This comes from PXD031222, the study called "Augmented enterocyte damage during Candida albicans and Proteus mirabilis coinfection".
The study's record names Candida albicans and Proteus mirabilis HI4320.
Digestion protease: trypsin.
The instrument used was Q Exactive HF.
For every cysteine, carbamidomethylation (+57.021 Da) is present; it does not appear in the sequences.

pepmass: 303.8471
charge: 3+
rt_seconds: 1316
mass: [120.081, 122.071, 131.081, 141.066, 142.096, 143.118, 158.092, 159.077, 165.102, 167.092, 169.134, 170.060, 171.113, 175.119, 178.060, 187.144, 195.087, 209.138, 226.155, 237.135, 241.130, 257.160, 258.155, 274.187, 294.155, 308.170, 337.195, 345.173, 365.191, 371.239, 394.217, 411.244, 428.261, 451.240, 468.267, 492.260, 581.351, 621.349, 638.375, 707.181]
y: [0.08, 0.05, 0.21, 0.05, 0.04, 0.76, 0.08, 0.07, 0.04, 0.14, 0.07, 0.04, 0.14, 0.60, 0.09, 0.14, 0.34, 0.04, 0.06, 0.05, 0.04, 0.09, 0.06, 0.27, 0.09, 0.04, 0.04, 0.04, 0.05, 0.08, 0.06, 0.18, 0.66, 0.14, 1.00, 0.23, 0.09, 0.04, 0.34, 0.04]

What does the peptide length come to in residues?
Residues: 9.

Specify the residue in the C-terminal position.
Arginine, i.e. R.

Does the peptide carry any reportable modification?
Negative.

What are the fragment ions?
{"131.081": "a(2)", "141.066": "b(2)-H2O", "143.118": "IG-CO internal", "158.092": "y(1)-NH3", "159.077": "b(2)", "167.092": "GH-CO internal", "171.113": "IG internal", "175.119": "y(1)", "195.087": "GH internal", "209.138": "HV-CO internal", "237.135": "HV internal", "257.160": "y(2)-NH3", "274.187": "y(2)", "294.155": "GHV internal", "308.170": "IGH internal", "365.191": "GIGH internal", "394.217": "y(3)-NH3", "411.244": "y(3)", "451.240": "y(4)-NH3", "468.267": "y(4)", "581.351": "y(5)", "621.349": "y(6)-NH3", "638.375": "y(6)"}

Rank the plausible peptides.
- GTIGIGHVR, high

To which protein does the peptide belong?
Amidophosphoribosyltransferase (purF, B4EZF1, Proteus mirabilis), residues 66 to 74.

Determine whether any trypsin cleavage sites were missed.
No.

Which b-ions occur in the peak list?
b2.